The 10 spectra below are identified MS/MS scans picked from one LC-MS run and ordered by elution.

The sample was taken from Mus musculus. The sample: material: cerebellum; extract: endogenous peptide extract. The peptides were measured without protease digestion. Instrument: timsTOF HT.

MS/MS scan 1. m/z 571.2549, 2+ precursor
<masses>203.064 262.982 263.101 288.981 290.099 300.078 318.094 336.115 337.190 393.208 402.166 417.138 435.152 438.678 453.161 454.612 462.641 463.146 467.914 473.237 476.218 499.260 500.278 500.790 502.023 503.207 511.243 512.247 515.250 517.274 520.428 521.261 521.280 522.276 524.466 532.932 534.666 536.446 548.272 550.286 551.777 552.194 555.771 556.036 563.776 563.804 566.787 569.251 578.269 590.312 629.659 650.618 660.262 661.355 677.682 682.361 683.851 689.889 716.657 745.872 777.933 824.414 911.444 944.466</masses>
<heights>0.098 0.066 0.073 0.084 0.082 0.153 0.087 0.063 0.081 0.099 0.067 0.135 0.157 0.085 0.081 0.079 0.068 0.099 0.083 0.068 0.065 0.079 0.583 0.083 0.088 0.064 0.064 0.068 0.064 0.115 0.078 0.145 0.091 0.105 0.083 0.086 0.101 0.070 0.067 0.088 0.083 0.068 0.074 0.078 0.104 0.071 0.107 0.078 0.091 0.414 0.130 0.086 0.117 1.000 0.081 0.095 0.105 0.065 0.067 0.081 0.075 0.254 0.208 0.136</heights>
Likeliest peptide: DDSYASGEGLK [90%]
Calculated mass: 1140.4935 Da
Mass error: +1.5 ppm
Share of listed intensity explained: 32%
Cleavages seen: 4 of 10
Identified fragments: y6 = 590.31, y7 = 661.36, y8 = 824.41, y9 = 911.44, b3 = 318.09, b5 = 552.19, b3-H2O = 300.08, b4-H2O = 463.15, a2 = 203.06, a3 = 290.10

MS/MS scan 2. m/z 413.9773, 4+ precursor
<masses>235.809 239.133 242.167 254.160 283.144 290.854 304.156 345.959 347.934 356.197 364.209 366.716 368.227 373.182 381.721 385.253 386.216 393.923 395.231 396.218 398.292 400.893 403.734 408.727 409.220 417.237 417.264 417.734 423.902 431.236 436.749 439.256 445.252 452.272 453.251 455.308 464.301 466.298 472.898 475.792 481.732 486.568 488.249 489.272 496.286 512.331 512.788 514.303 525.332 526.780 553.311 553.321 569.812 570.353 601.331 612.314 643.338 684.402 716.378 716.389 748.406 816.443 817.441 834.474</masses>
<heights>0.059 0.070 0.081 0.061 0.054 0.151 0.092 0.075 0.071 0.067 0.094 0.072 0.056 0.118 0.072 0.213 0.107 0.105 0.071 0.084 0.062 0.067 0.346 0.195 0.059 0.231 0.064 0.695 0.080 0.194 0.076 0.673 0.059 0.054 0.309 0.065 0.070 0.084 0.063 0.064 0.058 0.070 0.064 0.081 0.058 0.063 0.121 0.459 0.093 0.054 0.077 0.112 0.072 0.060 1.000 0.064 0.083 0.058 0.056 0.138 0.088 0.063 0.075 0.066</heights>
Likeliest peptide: ARVRSYTAFSERPL [90%]
Calculated mass: 1651.8794 Da
Mass error: +0.4 ppm
Share of listed intensity explained: 48%
Cleavages seen: 7 of 13
Identified fragments: y3 = 385.25, y4 = 514.30, y5 = 601.33, y6 = 748.41, y13^4 = 396.22, b5 = 570.35, b7 = 834.47, b7^2 = 417.73, b8^2 = 453.25, b9^2 = 526.78, y3-NH3 = 368.23, y4-H2O = 496.29, b4-NH3 = 466.30, b5-NH3 = 553.32, b6-NH3 = 716.39, b7-H2O = 816.44, b7-NH3 = 817.44, b7-H2O^2 = 408.73, b7-NH3^2 = 409.22, int. RP = 254.16, int. SER = 373.18

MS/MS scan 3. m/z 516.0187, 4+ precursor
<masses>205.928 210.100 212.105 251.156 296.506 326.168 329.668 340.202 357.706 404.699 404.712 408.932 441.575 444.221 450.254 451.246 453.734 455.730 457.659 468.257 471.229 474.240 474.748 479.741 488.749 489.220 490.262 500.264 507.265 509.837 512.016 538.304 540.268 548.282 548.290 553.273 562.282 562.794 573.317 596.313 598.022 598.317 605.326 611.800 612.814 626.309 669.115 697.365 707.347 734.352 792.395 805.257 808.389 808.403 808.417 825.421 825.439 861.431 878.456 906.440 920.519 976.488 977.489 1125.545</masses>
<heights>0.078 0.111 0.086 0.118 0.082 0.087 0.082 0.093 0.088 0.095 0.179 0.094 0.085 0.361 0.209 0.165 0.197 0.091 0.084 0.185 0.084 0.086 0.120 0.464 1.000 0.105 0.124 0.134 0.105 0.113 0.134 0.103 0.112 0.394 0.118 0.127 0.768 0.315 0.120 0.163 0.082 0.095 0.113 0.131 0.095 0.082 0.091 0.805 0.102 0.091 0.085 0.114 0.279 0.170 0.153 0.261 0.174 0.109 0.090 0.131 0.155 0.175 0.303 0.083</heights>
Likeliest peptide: PKPHSEAGTAFIQTQQLHA [90%]
Calculated mass: 2060.0439 Da
Mass error: +0.9 ppm
Share of listed intensity explained: 48%
Cleavages seen: 7 of 18
Identified fragments: y3 = 340.20, y4 = 468.26, y5 = 596.31, y6 = 697.37, y7 = 825.42, b10 = 976.49, b10^2 = 488.75, b10^3 = 326.17, b11^2 = 562.28, b16^2 = 861.43, y7-NH3 = 808.39, y7-NH3^2 = 404.70, y15-H2O^2 = 792.40, b6-H2O^2 = 329.67, b9-H2O^2 = 444.22, b10-H2O^2 = 479.74, b11-H2O^2 = 553.27, b18-H2O^2 = 977.49

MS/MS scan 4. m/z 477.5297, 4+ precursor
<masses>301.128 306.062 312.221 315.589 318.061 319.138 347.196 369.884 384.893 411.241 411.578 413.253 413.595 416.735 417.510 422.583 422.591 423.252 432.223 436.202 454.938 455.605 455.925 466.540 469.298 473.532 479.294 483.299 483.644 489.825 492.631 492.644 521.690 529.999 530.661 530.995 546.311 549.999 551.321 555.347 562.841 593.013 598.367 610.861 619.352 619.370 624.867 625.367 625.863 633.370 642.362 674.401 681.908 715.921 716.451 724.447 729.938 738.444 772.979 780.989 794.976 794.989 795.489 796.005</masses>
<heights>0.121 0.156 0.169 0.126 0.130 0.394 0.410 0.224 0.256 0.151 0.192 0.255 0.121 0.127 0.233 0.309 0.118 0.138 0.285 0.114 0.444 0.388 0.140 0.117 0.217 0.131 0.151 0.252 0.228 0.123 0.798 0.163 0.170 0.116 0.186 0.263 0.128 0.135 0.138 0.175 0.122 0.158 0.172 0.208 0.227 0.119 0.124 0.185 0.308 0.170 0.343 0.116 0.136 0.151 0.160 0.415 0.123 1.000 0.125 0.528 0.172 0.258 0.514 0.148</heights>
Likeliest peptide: (ac)-AEARKRRELLPLIYH [90%]
Calculated mass: 1906.0901 Da
Mass error: -0.2 ppm
Share of listed intensity explained: 37%
Cleavages seen: 6 of 14
Identified fragments: y2 = 319.14, y3 = 432.22, y5 = 642.36, b8^3 = 347.20, b9^3 = 384.89, b10^2 = 633.37, b10^3 = 422.58, b11^2 = 681.91, b11^3 = 454.94, b12^2 = 738.44, b12^3 = 492.63, b13^2 = 794.99, y2-H2O = 301.13, b10-NH3^2 = 624.87, b12-NH3^2 = 729.94, b10-NH3^2 isotope = 625.37

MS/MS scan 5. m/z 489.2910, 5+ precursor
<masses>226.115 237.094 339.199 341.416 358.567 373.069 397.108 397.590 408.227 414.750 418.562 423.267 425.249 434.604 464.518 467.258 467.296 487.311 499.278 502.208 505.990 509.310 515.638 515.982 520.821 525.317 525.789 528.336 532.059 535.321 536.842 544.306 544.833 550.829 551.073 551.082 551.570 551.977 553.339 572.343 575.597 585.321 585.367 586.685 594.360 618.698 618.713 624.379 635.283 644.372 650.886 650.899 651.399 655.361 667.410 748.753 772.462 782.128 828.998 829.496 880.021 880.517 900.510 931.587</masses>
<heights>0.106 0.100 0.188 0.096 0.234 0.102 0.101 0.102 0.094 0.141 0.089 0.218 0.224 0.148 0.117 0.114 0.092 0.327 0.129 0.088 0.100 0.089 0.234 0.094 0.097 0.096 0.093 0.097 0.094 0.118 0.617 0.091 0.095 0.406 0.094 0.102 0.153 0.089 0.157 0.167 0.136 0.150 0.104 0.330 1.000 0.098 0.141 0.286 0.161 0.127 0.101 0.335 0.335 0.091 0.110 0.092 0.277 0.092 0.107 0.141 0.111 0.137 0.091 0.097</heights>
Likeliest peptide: (ac)-SLSNKLTLDKLDVKGKRVVMR [90%]
Calculated mass: 2441.4152 Da
Mass error: +1.4 ppm
Share of listed intensity explained: 40%
Cleavages seen: 9 of 20
Identified fragments: y7^2 = 423.27, y8^2 = 487.31, y9^2 = 536.84, y10^2 = 594.36, y11^2 = 650.90, y13^2 = 772.46, y14^2 = 829.00, y15^3 = 586.69, y16^3 = 624.38, y7-NH3^2 = 414.75, y9-NH3^2 = 528.34, y11^2 isotope = 651.40, y14^2 isotope = 829.50

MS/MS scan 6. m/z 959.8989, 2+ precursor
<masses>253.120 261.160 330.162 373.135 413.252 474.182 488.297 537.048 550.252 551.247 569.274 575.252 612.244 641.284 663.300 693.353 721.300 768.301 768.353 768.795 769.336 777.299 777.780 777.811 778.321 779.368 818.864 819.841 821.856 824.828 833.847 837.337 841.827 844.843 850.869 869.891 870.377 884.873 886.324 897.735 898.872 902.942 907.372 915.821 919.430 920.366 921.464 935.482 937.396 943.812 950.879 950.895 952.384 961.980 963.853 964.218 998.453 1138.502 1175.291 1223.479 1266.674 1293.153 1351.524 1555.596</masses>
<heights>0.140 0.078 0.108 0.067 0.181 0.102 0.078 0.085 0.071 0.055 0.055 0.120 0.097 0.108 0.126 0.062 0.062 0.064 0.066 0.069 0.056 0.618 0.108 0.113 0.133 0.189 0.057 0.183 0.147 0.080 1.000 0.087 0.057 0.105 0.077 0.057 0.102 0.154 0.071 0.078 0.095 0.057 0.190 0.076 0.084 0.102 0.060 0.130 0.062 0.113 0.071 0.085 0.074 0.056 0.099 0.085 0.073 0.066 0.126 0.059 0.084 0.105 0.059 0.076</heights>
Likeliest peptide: PEDEIGHEDEAESDIFS [90%]
Calculated mass: 1917.7752 Da
Mass error: +4.2 ppm
Share of listed intensity explained: 34%
Cleavages seen: 6 of 16
Identified fragments: y2 = 253.12, y7 = 768.35, b6 = 641.28, b8 = 907.37, b12 = 1351.52, b14^2 = 777.30, b15^2 = 833.85, y5-H2O = 550.25, b14-H2O^2 = 768.30, b15-H2O^2 = 824.83, p-H2O^2 = 950.90

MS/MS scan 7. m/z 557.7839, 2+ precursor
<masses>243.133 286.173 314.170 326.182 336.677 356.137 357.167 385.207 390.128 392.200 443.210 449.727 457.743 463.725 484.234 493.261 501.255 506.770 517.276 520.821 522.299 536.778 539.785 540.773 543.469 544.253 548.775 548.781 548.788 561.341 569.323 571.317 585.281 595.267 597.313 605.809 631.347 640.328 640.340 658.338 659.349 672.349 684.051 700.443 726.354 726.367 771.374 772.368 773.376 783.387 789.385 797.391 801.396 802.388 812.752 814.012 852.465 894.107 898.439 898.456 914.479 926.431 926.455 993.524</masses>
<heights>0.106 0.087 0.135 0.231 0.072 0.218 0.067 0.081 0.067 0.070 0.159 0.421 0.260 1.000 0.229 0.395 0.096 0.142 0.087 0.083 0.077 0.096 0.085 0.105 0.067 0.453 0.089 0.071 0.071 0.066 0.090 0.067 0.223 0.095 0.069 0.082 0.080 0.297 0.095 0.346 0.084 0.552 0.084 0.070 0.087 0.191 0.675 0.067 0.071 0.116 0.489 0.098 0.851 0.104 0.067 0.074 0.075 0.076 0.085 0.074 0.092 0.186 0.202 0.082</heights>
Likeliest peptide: (ac)-SALEKSMHLG [99%]
Calculated mass: 1113.5488 Da
Mass error: +3.9 ppm
Share of listed intensity explained: 65%
Cleavages seen: 8 of 9
Identified fragments: y3 = 326.18, y5 = 544.25, y6 = 672.35, y6^2 = 336.68, y7 = 801.40, y8 = 914.48, y8^2 = 457.74, y9^2 = 493.26, b3 = 314.17, b4 = 443.21, b5 = 571.32, b6 = 658.34, b7 = 789.39, b8 = 926.43, b8^2 = 463.73, y7-H2O = 783.39, y7-H2O^2 = 392.20, b6-H2O = 640.33, b7-H2O = 771.37, b7-NH3 = 772.37, a3 = 286.17, p-H2O^2 = 548.78, int. LE = 243.13, int. SMH = 356.14, int. KSMH = 484.23

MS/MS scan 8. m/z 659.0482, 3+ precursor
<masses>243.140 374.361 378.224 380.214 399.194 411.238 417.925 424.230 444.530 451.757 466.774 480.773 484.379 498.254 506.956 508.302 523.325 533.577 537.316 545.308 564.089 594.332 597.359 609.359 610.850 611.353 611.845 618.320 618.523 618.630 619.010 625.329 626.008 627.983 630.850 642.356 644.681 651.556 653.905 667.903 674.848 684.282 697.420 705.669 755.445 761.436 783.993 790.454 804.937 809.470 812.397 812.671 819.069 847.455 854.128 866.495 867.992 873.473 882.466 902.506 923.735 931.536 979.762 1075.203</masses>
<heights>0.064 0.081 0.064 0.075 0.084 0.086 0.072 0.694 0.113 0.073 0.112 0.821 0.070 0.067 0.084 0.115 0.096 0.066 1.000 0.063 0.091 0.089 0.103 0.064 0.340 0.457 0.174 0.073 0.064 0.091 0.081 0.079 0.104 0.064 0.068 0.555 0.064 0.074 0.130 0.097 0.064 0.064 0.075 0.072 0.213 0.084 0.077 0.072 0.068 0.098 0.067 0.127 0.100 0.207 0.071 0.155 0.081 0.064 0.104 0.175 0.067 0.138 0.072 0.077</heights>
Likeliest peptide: IRHNPTGAILFLGQVNKP [90%]
Calculated mass: 1974.1163 Da
Mass error: +3.3 ppm
Share of listed intensity explained: 57%
Cleavages seen: 8 of 17
Identified fragments: y6 = 642.36, y7 = 755.45, y7^2 = 378.22, y8 = 902.51, y8^2 = 451.76, y9^2 = 508.30, y17^2 = 931.54, b8 = 847.46, b8^2 = 424.23, b9^2 = 480.77, b10^2 = 537.32, b11^2 = 610.85, b15^2 = 809.47, b16^2 = 866.50, y6-NH3 = 625.33, b11^2 isotope = 611.35

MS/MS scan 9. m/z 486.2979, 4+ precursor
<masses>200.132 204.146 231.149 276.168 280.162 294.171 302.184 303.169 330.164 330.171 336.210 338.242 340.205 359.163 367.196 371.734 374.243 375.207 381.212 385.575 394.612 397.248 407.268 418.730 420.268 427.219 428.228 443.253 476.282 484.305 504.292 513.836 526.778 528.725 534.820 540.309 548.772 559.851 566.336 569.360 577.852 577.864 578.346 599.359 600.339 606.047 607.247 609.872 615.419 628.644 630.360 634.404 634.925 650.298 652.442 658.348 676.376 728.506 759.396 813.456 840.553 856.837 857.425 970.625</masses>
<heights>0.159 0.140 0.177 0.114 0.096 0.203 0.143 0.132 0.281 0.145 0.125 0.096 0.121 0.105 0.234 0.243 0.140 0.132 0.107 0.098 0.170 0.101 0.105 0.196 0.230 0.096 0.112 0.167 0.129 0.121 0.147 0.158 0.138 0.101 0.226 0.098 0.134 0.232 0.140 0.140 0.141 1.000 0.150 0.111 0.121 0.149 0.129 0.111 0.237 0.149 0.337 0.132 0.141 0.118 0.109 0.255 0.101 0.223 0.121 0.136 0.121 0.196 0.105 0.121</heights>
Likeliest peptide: QVFKTALPSLELKLNLK [99%]
Calculated mass: 1941.1663 Da
Mass error: -1.9 ppm
Share of listed intensity explained: 31%
Cleavages seen: 8 of 16
Identified fragments: y3 = 374.24, y5 = 615.42, y6 = 728.51, y8 = 970.63, y10^2 = 577.86, y10^3 = 385.58, y11^2 = 634.40, b3 = 375.21, b16^3 = 599.36, y7-H2O^2 = 420.27, b6-NH3 = 658.35, int. SLE = 330.16, int. PSLE = 427.22, int. SLEL = 443.25

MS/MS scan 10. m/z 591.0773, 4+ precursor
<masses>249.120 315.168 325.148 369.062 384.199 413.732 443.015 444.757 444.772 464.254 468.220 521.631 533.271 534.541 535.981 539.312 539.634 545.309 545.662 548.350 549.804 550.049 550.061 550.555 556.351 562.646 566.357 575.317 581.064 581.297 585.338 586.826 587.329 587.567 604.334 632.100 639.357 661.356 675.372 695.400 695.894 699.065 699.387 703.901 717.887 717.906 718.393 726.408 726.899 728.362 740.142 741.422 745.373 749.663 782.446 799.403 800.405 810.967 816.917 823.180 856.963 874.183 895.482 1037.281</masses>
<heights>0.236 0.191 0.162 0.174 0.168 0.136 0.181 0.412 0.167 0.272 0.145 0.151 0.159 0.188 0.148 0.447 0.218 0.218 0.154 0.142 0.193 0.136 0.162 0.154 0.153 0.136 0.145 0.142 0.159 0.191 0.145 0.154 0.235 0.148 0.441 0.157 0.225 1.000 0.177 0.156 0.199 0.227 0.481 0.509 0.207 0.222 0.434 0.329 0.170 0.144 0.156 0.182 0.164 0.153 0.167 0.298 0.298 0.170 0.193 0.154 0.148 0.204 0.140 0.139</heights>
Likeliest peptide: SLRRFLDTAFNLKAFEGKTF [90%]
Calculated mass: 2360.2641 Da
Mass error: +6.8 ppm
Share of listed intensity explained: 32%
Cleavages seen: 8 of 19
Identified fragments: y5 = 581.30, y6 = 728.36, y7 = 799.40, y8^2 = 464.25, b7^2 = 444.76, b10^2 = 604.33, b11^2 = 661.36, b12^2 = 717.91, b13^3 = 521.63, b14^3 = 545.31, b18^3 = 699.07, y2-H2O = 249.12, p-NH3^4 = 586.83, int. EGK = 315.17, y7 isotope = 800.41